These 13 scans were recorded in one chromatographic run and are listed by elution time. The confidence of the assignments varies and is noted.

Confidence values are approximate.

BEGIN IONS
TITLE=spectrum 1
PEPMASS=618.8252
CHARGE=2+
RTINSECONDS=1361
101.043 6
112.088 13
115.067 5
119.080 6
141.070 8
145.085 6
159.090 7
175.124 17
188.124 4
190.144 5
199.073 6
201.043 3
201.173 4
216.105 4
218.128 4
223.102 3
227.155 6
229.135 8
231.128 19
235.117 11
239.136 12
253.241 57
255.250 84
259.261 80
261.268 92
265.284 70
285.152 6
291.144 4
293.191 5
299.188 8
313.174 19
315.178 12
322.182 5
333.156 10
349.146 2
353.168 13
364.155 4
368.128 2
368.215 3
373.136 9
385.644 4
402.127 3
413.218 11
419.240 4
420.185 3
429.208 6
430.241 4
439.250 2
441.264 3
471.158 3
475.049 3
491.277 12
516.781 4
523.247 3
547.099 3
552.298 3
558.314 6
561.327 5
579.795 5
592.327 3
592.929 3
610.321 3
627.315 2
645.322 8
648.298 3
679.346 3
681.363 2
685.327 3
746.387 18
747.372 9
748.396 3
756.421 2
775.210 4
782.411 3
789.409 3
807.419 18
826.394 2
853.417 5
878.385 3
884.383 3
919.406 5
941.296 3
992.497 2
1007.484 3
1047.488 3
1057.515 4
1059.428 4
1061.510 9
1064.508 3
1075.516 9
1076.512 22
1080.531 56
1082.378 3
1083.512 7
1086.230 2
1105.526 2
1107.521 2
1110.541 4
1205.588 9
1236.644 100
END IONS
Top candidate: [+304.2071]-ADTSQPSAR
Estimated confidence: probable, 90%
Modified residues: a TMTpro tag on the N-terminus
Annotation: R-NH3 immonium at 112.088 | y3-H2O at 315.178 | y4-NH3 at 413.218 | y4 at 430.241 | b2 at 491.277 | b3 at 592.327 | prec-NH3^2 at 610.321 | y6-H2O at 627.315 | y6 at 645.322 | b4 at 679.346 | y7 at 746.387 | b5-H2O at 789.409 | b5 at 807.419 | prec at 1236.644

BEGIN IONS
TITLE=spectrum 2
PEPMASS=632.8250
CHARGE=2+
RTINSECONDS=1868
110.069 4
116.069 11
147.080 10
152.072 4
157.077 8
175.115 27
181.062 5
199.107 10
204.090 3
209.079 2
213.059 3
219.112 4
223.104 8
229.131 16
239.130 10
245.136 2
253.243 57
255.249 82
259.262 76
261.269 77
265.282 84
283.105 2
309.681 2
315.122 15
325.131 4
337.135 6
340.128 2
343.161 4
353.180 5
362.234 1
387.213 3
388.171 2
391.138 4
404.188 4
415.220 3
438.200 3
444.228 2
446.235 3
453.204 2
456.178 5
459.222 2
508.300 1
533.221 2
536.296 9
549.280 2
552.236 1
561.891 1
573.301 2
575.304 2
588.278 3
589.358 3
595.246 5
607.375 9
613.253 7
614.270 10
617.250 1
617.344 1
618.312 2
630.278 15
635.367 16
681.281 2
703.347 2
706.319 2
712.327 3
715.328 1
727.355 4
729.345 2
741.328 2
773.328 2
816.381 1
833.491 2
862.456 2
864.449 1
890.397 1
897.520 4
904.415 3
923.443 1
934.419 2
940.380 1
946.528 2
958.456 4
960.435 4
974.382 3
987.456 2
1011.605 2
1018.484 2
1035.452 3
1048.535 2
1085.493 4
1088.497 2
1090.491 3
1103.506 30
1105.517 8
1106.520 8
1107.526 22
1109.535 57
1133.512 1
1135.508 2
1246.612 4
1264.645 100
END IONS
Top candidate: [+304.2071]-GSSVPENDR
Estimated confidence: probable, 90%
Modified residues: a TMTpro tag on the N-terminus
Annotation: y1 at 175.115 | b1 at 362.234 | y3 at 404.188 | a3 at 508.300 | y4 at 533.221 | b3 at 536.296 | y5-NH3 at 613.253 | b4-H2O at 617.344 | y5 at 630.278 | b4 at 635.367 | y6-NH3 at 712.327 | y6 at 729.345 | y7 at 816.381 | b7-NH3 at 958.456 | prec at 1264.645

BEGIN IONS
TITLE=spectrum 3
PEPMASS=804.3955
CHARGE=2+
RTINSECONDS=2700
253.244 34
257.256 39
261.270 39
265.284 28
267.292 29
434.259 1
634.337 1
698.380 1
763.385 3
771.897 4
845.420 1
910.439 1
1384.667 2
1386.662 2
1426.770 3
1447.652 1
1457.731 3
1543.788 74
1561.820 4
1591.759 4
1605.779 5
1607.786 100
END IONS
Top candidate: [+304.2071]-EAEEM[+15.9949]C[+57.0215]SK[+304.2071]
Estimated confidence: probable, 90%
Modified residues: a TMTpro tag on the N-terminus, oxidation on M5, carbamidomethylation on C6 and a TMTpro tag on K8
Annotation: b1 at 434.259 | b3 at 634.337 | y3 at 698.380 | b4 at 763.385 | y4 at 845.420 | prec at 1607.786

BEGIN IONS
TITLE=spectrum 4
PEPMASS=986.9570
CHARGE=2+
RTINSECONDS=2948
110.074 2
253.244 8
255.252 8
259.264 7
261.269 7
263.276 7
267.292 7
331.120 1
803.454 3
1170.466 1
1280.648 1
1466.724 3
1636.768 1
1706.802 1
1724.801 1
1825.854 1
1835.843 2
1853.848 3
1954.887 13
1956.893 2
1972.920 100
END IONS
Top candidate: [+304.2071]-EQLQPHENGEGNSET
Estimated confidence: probable, 90%
Modified residues: a TMTpro tag on the N-terminus
Annotation: b4 at 803.454 | y11 at 1170.466 | b8 at 1280.648 | b10 at 1466.724 | b13-H2O at 1706.802 | b13 at 1724.801 | a14 at 1825.854 | b14-H2O at 1835.843 | b14 at 1853.848

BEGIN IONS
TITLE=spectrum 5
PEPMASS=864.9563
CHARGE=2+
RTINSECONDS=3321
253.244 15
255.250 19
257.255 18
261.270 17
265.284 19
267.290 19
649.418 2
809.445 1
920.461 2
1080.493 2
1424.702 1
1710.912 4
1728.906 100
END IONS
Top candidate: [+304.2071]-AADETQC[+57.0215]PTK[+304.2071]
Estimated confidence: uncertain, 60%
Runners-up: another sequence or form (uncertain, 40%)
Annotation: y3 at 649.418 | y4 at 809.445 | b6 at 920.461 | b7 at 1080.493 | prec at 1728.906

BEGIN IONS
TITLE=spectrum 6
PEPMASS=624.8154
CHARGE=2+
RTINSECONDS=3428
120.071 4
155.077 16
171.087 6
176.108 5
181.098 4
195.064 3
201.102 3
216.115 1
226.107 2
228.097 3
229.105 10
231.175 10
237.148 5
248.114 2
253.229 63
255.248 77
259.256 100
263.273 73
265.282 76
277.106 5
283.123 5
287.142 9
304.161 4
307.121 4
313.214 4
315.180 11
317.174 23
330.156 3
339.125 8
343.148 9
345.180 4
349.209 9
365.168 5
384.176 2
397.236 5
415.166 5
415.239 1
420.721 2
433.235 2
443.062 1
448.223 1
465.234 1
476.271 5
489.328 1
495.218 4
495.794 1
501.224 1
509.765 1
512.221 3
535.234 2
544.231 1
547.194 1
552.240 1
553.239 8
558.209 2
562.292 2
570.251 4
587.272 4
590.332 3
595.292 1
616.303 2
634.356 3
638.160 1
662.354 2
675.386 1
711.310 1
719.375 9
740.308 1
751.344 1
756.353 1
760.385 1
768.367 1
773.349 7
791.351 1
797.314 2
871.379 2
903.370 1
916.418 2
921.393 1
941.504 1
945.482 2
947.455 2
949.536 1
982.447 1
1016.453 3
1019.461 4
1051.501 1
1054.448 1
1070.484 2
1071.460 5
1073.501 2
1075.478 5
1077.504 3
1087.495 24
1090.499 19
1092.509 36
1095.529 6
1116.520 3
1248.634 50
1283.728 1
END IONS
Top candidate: [+304.2071]-GNWGPEER
Estimated confidence: probable, 90%
Modified residues: a TMTpro tag on the N-terminus
Annotation: y2 at 304.161 | b2 at 476.271 | y5-NH3 at 570.251 | y5 at 587.272 | prec-NH3^2 at 616.303 | a3 at 634.356 | b3 at 662.354 | b4 at 719.375 | y6 at 773.349 | b6 at 945.482

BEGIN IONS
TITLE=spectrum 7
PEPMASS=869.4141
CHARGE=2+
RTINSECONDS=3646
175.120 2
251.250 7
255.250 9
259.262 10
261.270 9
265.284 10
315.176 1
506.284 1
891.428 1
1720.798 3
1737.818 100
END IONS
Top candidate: [+304.2071]-NSPQC[+57.0215]PESMEVR
Estimated confidence: probable, 90%
Modified residues: a TMTpro tag on the N-terminus and carbamidomethylation on C5
Annotation: y1 at 175.120 | b2 at 506.284 | b5 at 891.428 | prec at 1737.818

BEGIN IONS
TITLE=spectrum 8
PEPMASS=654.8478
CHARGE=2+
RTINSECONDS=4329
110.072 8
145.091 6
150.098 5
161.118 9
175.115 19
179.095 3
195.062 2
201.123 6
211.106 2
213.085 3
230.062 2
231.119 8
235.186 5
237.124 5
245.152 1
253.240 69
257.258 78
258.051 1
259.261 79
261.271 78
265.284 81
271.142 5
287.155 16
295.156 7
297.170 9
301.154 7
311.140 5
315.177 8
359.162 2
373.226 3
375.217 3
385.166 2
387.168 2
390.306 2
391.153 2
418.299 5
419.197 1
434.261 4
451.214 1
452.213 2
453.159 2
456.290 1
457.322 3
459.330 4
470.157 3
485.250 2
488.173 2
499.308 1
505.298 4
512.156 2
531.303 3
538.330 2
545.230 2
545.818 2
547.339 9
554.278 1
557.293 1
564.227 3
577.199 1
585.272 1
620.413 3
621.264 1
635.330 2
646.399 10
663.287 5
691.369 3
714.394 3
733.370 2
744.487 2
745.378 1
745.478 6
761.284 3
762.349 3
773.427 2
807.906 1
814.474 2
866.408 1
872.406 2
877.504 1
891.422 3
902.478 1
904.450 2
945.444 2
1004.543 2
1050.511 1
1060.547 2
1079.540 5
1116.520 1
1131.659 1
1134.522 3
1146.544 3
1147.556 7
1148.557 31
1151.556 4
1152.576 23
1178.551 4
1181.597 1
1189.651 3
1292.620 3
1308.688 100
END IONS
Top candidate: [+304.2071]-IEVVC[+57.0215]NDR
Estimated confidence: probable, 90%
Modified residues: a TMTpro tag on the N-terminus and carbamidomethylation on C5
Annotation: y3-NH3 at 387.168 | a1 at 390.306 | b1 at 418.299 | b2 at 547.339 | y4 at 564.227 | b3 at 646.399 | y5 at 663.287 | b4 at 745.478 | y6 at 762.349 | prec at 1308.688

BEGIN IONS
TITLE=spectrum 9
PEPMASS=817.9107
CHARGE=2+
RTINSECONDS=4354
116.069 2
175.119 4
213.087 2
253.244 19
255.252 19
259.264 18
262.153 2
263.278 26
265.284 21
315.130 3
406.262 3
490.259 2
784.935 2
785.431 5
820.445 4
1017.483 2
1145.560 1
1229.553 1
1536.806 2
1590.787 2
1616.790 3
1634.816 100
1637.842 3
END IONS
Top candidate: [+304.2071]-TPDSEVPDVESR
Estimated confidence: probable, 90%
Modified residues: a TMTpro tag on the N-terminus
Annotation: y1 at 175.119 | y2 at 262.153 | b1 at 406.262 | y4 at 490.259 | y9 at 1017.483 | b8 at 1145.560 | y11 at 1229.553 | prec at 1634.816

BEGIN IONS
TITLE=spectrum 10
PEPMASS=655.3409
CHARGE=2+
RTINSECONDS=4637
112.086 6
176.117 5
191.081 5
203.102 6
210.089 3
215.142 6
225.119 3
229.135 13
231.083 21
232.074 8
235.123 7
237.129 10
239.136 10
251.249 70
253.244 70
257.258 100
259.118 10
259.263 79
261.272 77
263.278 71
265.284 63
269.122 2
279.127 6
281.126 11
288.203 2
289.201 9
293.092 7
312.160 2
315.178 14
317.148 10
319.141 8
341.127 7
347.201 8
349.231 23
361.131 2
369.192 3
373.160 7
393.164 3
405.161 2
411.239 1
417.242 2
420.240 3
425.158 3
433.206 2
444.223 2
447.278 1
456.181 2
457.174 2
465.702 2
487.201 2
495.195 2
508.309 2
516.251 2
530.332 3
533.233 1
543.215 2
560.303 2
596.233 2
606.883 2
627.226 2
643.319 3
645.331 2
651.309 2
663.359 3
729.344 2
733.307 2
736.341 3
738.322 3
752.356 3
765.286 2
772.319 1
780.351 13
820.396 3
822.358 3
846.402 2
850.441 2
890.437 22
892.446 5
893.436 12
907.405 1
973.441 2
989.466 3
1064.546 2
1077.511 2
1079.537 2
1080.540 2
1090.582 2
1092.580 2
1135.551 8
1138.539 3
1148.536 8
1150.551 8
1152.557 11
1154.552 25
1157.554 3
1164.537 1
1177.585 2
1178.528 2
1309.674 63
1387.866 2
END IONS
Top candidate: [+304.2071]-DAC[+57.0215]ELIER
Estimated confidence: probable, 90%
Modified residues: a TMTpro tag on the N-terminus and carbamidomethylation on C3
Annotation: R-NH3 immonium at 112.086 | y3 at 417.242 | b1 at 420.240 | y4 at 530.332 | b3 at 651.309 | a4 at 752.356 | b4 at 780.351 | y7 at 890.437 | b5 at 893.436 | b7 at 1135.551 | prec at 1309.674

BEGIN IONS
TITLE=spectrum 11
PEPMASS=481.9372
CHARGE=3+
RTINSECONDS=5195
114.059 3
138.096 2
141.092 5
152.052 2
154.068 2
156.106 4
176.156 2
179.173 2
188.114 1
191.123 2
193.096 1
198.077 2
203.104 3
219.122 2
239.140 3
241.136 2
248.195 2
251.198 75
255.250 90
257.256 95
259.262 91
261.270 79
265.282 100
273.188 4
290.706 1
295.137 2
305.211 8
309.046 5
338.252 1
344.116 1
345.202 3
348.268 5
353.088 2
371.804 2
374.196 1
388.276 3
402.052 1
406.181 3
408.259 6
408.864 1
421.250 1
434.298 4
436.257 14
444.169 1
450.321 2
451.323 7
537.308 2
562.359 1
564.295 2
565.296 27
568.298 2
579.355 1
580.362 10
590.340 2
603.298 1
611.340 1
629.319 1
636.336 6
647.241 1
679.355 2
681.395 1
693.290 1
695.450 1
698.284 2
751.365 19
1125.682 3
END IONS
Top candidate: [+304.2071]-MEADLEK[+304.2071]
Estimated confidence: probable, 90%
Modified residues: a TMTpro tag on the N-terminus and a TMTpro tag on K7
Annotation: a1 at 408.259 | y1-NH3 at 434.298 | b1 at 436.257 | y1 at 451.323 | a2 at 537.308 | y2-H2O at 562.359 | b2 at 565.296 | y2 at 580.362 | b3 at 636.336 | b4 at 751.365

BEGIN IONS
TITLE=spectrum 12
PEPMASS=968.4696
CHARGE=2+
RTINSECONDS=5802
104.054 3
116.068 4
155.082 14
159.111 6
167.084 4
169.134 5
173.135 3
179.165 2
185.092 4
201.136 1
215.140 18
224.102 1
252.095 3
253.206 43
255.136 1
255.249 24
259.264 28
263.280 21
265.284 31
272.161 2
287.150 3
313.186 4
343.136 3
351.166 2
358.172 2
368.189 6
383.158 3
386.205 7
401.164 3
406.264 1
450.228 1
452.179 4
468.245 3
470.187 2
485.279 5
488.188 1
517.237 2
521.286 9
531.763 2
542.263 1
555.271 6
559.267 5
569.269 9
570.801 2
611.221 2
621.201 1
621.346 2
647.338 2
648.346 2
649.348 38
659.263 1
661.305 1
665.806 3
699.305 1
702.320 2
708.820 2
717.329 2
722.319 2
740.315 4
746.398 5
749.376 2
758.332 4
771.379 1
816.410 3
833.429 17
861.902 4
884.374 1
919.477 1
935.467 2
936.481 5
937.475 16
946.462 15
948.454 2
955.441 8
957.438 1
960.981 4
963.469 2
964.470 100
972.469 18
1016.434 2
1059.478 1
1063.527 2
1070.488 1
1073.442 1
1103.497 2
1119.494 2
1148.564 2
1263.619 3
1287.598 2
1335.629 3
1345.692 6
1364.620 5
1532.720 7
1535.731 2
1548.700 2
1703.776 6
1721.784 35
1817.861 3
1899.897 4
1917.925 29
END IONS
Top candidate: [+304.2071]-TDQPSMPSDTSVNGPV
Estimated confidence: secure, 99%
Modified residues: a TMTpro tag on the N-terminus
Annotation: M immonium at 104.054 | int. GP at 155.082 | int. PS at 185.092 | y2 at 215.140 | y3 at 272.161 | int. SVNG at 358.172 | y4 at 386.205 | int. PSDT at 401.164 | b1 at 406.264 | y5-NH3 at 468.245 | y5 at 485.279 | b2 at 521.286 | y6-NH3 at 555.271 | a3 at 621.346 | b3 at 649.348 | b4 at 746.398 | b5-NH3 at 816.410 | b5 at 833.429 | a6 at 936.481 | b6-H2O at 946.462 | y10-NH3 at 955.441 | b6 at 964.470 | y10 at 972.469 | y11 at 1103.497 | b8 at 1148.564 | y13 at 1287.598 | b10 at 1364.620 | b12-H2O at 1532.720 | b14-H2O at 1703.776 | b14 at 1721.784

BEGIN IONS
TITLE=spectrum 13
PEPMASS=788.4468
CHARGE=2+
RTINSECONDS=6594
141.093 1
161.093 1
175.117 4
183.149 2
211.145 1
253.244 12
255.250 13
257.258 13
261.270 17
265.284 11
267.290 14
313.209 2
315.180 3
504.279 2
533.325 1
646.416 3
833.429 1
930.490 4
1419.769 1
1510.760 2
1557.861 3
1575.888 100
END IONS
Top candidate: [+304.2071]-EVIPITDSELR
Estimated confidence: probable, 90%
Modified residues: a TMTpro tag on the N-terminus
Annotation: y1 at 175.117 | y4 at 504.279 | b2 at 533.325 | b3 at 646.416 | y7 at 833.429 | y8 at 930.490 | prec at 1575.888

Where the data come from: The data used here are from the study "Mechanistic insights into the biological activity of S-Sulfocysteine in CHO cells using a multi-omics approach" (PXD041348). Sample source (organism): Cricetulus griseus. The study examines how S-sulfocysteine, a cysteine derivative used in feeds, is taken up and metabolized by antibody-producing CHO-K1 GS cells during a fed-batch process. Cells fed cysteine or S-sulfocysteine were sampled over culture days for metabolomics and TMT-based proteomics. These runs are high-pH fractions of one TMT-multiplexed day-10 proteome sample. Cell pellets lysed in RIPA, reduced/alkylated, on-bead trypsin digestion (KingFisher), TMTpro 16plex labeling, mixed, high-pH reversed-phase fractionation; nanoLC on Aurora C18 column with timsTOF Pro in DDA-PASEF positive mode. Sample details: run type: fraction series; strain: CHO-K1 GS; material: cells; extract: tryptic peptides, high pH reversed-phase fraction; fraction: fraction 1. The proteins underwent trypsin digestion. Acquired on timsTOF Pro.